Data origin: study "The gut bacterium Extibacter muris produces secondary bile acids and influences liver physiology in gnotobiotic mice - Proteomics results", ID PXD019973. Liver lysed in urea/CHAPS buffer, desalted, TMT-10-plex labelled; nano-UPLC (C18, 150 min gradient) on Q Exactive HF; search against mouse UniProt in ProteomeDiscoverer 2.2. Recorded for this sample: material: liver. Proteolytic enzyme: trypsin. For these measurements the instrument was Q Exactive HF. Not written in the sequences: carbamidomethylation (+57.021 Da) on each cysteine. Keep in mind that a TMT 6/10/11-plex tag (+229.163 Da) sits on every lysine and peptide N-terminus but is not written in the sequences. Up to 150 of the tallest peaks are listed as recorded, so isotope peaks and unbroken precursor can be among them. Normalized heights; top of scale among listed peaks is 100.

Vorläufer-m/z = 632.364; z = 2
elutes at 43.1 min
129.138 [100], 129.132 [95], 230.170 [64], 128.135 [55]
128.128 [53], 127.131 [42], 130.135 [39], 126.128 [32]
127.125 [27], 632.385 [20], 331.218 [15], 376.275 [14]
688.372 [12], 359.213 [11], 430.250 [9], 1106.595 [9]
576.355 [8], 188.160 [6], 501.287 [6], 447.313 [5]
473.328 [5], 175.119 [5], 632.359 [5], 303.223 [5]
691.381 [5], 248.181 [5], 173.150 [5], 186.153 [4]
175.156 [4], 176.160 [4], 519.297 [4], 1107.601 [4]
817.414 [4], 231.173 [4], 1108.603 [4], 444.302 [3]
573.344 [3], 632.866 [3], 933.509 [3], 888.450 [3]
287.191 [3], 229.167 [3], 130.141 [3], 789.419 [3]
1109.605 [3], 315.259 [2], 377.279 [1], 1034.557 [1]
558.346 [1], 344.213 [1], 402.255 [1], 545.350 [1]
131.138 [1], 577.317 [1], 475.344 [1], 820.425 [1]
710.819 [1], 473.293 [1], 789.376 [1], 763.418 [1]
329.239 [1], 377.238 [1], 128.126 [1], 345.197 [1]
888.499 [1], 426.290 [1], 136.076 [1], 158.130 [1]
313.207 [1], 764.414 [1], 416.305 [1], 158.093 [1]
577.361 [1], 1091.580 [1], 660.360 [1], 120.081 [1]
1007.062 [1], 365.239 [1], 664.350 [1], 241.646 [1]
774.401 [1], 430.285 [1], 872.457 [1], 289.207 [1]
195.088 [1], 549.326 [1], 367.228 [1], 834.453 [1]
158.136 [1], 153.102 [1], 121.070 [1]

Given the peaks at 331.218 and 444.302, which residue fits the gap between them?
That is a gap of 113.084, so it matches leucine or isoleucine (L/I) (residue mass 113.084).

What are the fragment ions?
m/z 129.14: reporter
m/z 129.13: reporter
m/z 230.17: whole tag
m/z 128.14: reporter
m/z 128.13: reporter
m/z 127.13: reporter
m/z 130.14: reporter
m/z 126.13: reporter
m/z 127.13: reporter
m/z 331.22: b1+
m/z 376.28: y1+
m/z 688.37: b4+
m/z 576.36: y3+
m/z 447.31: y2+
m/z 632.36: p++
m/z 303.22: a1+
m/z 691.38: y4+
m/z 817.41: b5+
m/z 231.17: whole tag 13C
m/z 444.30: b2+
m/z 573.34: b3+
m/z 632.87: p++ 13C
m/z 933.51: y6+
m/z 888.45: b6+
m/z 130.14: reporter
m/z 789.42: a5+
m/z 377.28: y1+ 13C
m/z 558.35: y3-H2O+
m/z 545.35: a3+
m/z 131.14: reporter
m/z 820.43: y5+
m/z 128.13: reporter
m/z 426.29: b2-H2O+
m/z 416.31: a2+
m/z 577.36: y3+ 13C
m/z 430.29: y2-NH3+

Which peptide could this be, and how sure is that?
TLEDEAK, 0.99

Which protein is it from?
Myosin-9 (Myh9, Q8VDD5), residues 1175 to 1181.

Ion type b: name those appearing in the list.
b1, b2, b3, b4, b5 and b6.